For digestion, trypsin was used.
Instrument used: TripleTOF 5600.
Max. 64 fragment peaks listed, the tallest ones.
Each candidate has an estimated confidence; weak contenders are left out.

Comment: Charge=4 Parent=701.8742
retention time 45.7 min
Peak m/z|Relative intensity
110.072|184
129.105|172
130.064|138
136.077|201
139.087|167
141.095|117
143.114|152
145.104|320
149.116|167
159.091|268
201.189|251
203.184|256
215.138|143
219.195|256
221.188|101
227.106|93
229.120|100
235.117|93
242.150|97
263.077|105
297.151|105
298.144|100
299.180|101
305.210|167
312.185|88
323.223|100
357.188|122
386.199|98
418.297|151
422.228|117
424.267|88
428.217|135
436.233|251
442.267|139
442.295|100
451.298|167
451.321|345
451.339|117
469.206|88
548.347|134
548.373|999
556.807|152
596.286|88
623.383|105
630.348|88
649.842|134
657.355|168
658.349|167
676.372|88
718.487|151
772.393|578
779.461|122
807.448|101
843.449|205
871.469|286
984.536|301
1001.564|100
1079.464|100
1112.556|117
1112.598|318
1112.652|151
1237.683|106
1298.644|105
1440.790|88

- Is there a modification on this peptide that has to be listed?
  Yes. The peptide carries the following: an iTRAQ 8-plex tag on the N-terminus, oxidation on M12 and an iTRAQ 8-plex tag on K19.

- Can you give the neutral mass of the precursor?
  It is 2803.468 Da, since (m/z − 1.00728) × 4 gives that value.

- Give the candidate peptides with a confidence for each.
  1. (+304.21)-HTDNVIQWLNAM(+15.99)DDIGLPK(+304.21) [0.99]

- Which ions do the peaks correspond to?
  {"y2": 548.373, "b4": 772.393, "y1": 451.321, "b7": 1112.598, "b6": 984.536, "b5": 871.469, "W immonium": 159.091, "b5^2+": 436.233, "H immonium": 110.072, "b3": 658.349, "b7^2+": 556.807, "y4": 718.487, "b1": 442.267, "b8^2+": 649.842, "a3": 630.348}

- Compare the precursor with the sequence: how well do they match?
  theoretical_mz=701.8770; error=-4.0 ppm.

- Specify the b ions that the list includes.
  b1, b3, b4, b5, b6, b7 and b8.